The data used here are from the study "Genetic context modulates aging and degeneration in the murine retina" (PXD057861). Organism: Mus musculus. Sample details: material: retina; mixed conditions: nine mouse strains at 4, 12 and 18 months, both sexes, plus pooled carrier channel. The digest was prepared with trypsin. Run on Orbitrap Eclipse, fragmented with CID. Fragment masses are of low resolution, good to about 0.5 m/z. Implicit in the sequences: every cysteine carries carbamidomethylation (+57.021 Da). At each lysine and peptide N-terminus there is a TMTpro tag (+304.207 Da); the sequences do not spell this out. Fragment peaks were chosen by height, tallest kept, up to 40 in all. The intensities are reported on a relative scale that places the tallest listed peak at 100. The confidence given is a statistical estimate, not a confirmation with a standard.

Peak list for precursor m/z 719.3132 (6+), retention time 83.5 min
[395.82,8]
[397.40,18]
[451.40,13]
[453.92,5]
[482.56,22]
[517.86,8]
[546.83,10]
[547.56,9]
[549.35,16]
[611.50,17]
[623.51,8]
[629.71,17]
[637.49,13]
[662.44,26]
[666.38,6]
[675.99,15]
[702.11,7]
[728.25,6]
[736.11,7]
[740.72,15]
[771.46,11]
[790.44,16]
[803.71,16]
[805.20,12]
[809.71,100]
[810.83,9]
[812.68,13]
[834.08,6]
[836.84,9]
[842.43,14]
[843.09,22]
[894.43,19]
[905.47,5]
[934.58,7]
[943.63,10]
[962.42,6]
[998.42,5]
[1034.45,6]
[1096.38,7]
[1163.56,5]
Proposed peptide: DEIQDEEDDDDYVDEGEEEEEEEEEGLRGEK
Match confidence: 99%
Could also be: none in contention
Mods: only the fixed ones; Formula: C163[13C]14H266N38[15N]4O82; Share of listed intensity explained: 68%; Cleavages seen: 20 of 30; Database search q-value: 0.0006; Precursor neutral mass: 4309.836 Da; Order not shown by the fragments: D1-E2, D8-Y12, G16-E20, G29-E30
Fragment matches: 451.40 (y1); 637.49 (y3); 397.40 (y4++); 453.92 (y5++); 482.56 (y6++); 546.83 (y7++); 611.50 (y8++); 675.99 (y9++); 740.72 (y10++); 805.20 (y11++); 728.25 (y16+++); 771.46 (y17+++); 809.71 (y18+++); 842.43 (y19+++); 549.35 (b2); 662.44 (b3); 790.44 (b4); 395.82 (b4++); 905.47 (b5); 1034.45 (b6); 517.86 (b6++); 1163.56 (b7); 943.63 (b13++)